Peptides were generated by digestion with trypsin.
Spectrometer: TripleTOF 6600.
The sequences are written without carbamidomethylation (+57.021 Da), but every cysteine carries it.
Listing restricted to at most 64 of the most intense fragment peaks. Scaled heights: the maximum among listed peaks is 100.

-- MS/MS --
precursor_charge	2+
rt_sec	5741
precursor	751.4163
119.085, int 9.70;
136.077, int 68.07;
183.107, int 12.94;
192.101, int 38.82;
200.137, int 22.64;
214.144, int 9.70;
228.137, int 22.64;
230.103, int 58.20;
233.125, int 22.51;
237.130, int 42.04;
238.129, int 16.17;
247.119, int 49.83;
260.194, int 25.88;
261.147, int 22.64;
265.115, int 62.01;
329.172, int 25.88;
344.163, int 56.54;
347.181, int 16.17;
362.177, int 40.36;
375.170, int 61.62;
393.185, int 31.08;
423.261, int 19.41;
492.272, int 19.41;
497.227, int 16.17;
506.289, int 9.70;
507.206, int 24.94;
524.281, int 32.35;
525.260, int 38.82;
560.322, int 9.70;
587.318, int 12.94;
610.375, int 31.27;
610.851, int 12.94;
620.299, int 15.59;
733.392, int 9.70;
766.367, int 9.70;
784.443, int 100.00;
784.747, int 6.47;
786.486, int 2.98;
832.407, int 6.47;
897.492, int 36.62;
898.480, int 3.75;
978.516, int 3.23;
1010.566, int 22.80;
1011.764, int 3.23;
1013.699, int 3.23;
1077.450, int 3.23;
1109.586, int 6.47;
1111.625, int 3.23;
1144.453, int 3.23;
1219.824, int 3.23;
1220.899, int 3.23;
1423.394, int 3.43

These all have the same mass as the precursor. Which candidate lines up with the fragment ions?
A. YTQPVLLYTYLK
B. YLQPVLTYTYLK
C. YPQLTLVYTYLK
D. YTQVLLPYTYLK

D
Count the b and y ions that match: 5 for A, 3 for B, 3 for C and 8 for D.

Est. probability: 99%
Interpreted peaks:
136.077 → immonium Y
237.130 → a(2)
260.194 → y(2)
265.115 → b(2)
375.170 → b(3)-H2O
393.185 → b(3)
423.261 → y(3)
506.289 → y(4)-H2O
587.318 → b(5)-H2O
610.375 → y(10)-H2O++
610.851 → y(10)-NH3++
784.443 → y(6)
897.492 → y(7)
978.516 → b(8)
1010.566 → y(8)